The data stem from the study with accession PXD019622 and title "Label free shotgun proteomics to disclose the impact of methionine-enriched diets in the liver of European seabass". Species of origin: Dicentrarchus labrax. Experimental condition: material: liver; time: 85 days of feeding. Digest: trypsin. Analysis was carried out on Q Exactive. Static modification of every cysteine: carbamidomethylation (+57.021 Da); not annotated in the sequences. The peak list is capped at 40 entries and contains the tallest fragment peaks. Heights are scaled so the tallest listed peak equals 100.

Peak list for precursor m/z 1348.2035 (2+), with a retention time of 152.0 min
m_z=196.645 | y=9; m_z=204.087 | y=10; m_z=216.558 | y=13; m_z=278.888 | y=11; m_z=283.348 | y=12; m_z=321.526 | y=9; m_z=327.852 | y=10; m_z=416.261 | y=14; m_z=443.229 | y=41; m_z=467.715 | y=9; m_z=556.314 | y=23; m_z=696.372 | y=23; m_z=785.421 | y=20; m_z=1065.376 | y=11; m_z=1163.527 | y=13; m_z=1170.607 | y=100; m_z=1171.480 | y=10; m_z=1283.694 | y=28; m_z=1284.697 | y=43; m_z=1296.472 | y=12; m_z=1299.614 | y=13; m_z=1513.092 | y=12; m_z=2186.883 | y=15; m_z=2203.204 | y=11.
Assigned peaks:
- y3 +IQR, 416.26
- y10, 1170.61
- y11 +L, 1283.69
- b4, 443.23
- b5 +L, 556.31
- b8 +SAA, 785.42
- b13, 1299.61
- b7-H2O, 696.37
- y11 iso1, 1284.70
ID: [Gln->pyro-Glu]-QLFALSAAAEEQGILPEDLSNVIQR - probable, 90%
Modified residues: cyclisation to pyroglutamate on the N-terminus
Mass error: +2.2 ppm
Share of listed intensity explained: 65%
Cleavages seen: 7 of 24
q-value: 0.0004
Source protein: Guanine nucleotide-binding protein G(i) subunit alpha-2 (LOC127371272, A0A8C4FFE8)
Taxon: Dicentrarchus labrax
Order not fixed by the main ion series: Q1-A4, S6-A8, A9-G13, P16-V22, I23-R25